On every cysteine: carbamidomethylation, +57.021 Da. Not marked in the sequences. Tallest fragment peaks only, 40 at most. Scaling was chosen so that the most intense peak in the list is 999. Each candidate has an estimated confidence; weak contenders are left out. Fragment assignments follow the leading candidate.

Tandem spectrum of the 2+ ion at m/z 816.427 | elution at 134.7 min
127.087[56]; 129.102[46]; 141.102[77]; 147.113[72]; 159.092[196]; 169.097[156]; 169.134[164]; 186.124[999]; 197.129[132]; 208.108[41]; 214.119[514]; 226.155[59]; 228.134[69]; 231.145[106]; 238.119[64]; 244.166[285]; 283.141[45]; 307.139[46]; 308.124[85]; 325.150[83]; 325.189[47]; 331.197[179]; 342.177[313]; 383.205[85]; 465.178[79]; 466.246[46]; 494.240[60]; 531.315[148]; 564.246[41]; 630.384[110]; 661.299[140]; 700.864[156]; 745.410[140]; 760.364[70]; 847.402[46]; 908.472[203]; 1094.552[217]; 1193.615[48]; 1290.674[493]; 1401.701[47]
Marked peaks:
- 147.113: y1
- 244.166: y2
- 331.197: y3
- 531.315: y5
- 630.384: y6
- 745.410: y7
- 908.472: y8
- 1094.552: y9
- 1193.615: y10
- 1290.674: y11
- 214.119: b2
- 342.177: b3
- 129.102: y1-H2O
- 226.155: y2-H2O
- 1401.701: y12-NH3
- 700.864: y12-H2O(2+)
- 325.150: b3-NH3
- 186.124: a2
- 169.134: internal PV-CO
- 197.129: internal PV
- 228.134: internal VQ
- 325.189: internal VQP
- 383.205: internal PVW
- 465.178: internal WYD
- 564.246: internal VWYD
- 661.299: internal PVWYD
- 760.364: internal PVWYDV
- 159.092: imm(W)
Best match: NVQPVWYDVSLSPK (prob. 99%)
Mods: none
Elemental formula: C76H114N18O22
Calculated monoisotopic mass: 1630.8355 Da
Explained intensity: 86%
Residues whose order the peaks leave open: N1-V2, S10-L11

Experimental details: Species listed for the study: Caenorhabditis elegans and Homo sapiens. Protein digestion was performed with trypsin. Instrument used: Q Exactive HF. Fragmentation used: HCD.